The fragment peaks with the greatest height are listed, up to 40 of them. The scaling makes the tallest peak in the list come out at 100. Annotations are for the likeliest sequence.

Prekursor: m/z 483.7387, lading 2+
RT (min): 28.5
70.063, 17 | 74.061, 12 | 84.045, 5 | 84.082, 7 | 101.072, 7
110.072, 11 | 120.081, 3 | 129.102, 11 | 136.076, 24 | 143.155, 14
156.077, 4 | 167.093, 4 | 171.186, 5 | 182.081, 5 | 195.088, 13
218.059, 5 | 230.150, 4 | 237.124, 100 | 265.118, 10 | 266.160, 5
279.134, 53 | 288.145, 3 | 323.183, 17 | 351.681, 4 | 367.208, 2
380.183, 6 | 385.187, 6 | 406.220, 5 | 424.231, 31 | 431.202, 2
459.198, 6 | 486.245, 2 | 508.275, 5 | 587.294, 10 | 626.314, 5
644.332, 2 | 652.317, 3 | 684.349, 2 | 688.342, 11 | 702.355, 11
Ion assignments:
182.081: y1
279.134: y2
380.183: y3
508.275: y4
702.355: y6
351.681: y6++
265.118: b2
459.198: b4
587.294: b5
688.342: b6
684.349: y6-H2O
74.061: a1
237.124: a2
431.202: a4
167.093: int. GH-CO
195.088: int. GH
230.150: int. KT
266.160: int. HK
323.183: int. GHK
367.208: int. HKT
424.231: int. GHKT
486.245: int. YGHK
70.063: imm. P
84.082: imm. K-NH3
110.072: imm. H
136.076: imm. Y
Shortlist:
1) TYGHKTPY 98%
Elemental formula: C45H63N11O13; Monoisotopic mass: 965.4607 Da; Explained intensity: 83%; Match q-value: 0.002; From protein: C-C motif chemokine 28 (CCL28, Q9NRJ3); Residues: 120-127; Organism: Homo sapiens; Observed mass: 965.463 Da

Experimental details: Organism(s): Homo sapiens. The sample: extract: MHC class I immunoprecipitated peptides. The experiment did not involve protease digestion of the sample. The spectra were recorded on orbitrap.